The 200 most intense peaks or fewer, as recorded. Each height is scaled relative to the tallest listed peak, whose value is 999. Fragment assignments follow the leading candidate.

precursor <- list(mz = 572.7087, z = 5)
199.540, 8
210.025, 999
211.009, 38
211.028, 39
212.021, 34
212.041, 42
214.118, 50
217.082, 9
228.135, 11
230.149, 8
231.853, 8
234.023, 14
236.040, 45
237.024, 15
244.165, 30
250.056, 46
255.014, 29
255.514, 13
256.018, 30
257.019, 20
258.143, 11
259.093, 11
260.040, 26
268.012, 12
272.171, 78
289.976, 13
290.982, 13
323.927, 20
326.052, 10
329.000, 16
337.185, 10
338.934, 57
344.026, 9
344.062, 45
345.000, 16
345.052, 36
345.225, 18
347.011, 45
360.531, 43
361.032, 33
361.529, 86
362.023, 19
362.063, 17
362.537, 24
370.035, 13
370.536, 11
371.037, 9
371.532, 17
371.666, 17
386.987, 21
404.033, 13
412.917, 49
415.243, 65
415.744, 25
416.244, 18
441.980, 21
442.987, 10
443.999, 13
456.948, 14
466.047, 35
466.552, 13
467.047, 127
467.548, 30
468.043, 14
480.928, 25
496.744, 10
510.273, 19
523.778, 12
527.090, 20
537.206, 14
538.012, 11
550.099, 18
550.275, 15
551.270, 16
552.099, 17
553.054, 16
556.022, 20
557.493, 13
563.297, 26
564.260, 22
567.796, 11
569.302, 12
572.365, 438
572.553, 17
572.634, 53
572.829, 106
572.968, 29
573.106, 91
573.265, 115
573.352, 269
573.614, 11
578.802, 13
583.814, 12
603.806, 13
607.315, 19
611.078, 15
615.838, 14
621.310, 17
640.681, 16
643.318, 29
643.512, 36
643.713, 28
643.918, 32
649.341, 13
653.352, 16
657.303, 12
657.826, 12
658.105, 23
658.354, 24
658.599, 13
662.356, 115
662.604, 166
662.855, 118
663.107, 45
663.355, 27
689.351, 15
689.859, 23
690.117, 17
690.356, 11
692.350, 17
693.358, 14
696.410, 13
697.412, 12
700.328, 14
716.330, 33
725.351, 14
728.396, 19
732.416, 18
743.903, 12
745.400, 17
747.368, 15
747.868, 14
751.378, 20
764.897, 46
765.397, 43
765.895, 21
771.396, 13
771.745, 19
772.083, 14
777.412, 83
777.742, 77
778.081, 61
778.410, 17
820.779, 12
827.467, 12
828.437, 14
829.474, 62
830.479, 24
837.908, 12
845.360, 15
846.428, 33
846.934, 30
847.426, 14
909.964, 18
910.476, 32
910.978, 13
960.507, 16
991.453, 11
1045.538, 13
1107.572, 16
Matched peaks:
- 732.416: y6
- 829.474: y7 +P
- 415.243: y7++
- 1045.538: y9 +SE
- 764.897: y13++
- 510.273: y13+++
- 846.428: y14++ +Y
- 910.476: y15++ +K
- 607.315: y15+++
- 777.412: y20+++
- 214.118: b2 +NV
- 828.437: b8
- 258.143: y2-NH3
- 578.802: y10-H2O++
- 837.908: y14-NH3++
- 569.302: precursor-NH3^5
- 415.744: y7++ isotope
- 416.244: y7++ 2nd isotope
- 765.397: y13++ isotope
- 765.895: y13++ 2nd isotope
- 777.742: y20+++ isotope
- 778.081: y20+++ 2nd isotope
- 778.410: y20+++ 3rd isotope
- 830.479: y7 isotope
- 846.934: y14++ isotope
- 910.978: y15++ isotope
Candidate sequences:
* NVSTKPSNIVKYPEKESEPSEKIQK | 0.90
Calculated mass: 2858.5026 Da
Mass error: +1.6 ppm
Share of listed intensity explained: 14%
Source protein: E3 ubiquitin-protein ligase RBBP6 (RBBP6, Q7Z6E9)
Residues: 1351-1375

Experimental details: Species in the dataset: Homo sapiens and Mus musculus. Protein digestion was performed with trypsin. Measured on Q Exactive.